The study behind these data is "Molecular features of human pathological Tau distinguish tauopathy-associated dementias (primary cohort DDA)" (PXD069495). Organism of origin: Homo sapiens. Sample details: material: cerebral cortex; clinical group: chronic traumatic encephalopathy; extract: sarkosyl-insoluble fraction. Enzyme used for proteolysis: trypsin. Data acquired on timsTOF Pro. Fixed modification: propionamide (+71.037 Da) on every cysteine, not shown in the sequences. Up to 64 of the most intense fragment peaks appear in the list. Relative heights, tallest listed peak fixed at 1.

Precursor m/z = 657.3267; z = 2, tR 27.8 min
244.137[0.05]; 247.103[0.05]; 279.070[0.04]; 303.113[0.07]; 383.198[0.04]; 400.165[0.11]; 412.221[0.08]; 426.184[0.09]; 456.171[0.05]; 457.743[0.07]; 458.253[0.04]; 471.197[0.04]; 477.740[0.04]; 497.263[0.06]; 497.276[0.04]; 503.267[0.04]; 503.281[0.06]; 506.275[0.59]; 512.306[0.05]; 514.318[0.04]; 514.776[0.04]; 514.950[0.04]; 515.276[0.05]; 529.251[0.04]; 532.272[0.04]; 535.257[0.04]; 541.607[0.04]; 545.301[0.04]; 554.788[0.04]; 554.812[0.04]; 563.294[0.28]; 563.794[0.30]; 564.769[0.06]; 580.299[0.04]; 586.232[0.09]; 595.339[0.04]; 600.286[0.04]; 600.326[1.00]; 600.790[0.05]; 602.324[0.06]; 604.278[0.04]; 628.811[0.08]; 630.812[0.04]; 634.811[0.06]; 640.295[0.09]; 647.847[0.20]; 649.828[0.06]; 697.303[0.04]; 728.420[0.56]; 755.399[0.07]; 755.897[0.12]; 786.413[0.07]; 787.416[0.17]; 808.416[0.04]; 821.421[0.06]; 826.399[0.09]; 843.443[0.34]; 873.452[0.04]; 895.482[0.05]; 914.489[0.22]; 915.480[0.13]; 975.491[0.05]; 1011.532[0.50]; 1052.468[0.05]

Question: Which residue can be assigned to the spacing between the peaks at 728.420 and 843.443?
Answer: Between the peaks lies a gap of 115.023, matching aspartate (D), for which the residue mass is 115.027.

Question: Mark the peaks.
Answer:
  303.113 b(3)+
  400.165 b(4)+
  412.221 PADK internal
  457.743 y(8)++
  471.197 b(5)+
  497.263 y(9)-H2O++
  503.267 y(4)+
  506.275 y(9)++
  554.788 y(10)-NH3++
  563.294 y(10)++
  563.794 y(10)++ isotope
  586.232 b(6)+
  600.326 y(5)+
  628.811 y(11)++
  697.303 b(7)-NH3+
  728.420 y(6)+
  843.443 y(7)+
  914.489 y(8)+
  1011.532 y(9)+

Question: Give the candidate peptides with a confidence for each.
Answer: GMNPADKPAWAR (confidence 0.99)

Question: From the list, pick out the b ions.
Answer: b3, b4, b5 and b6.

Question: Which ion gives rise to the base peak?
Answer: m/z 600.326 = y(5)+; the last 5 residues (PAWAR), charge 1+.

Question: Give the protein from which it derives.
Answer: Misshapen-like kinase 1 (MINK1, Q8N4C8), residues 510 to 521.

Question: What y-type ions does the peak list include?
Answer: y4, y5, y6, y7, y8, y9, y10 and y11.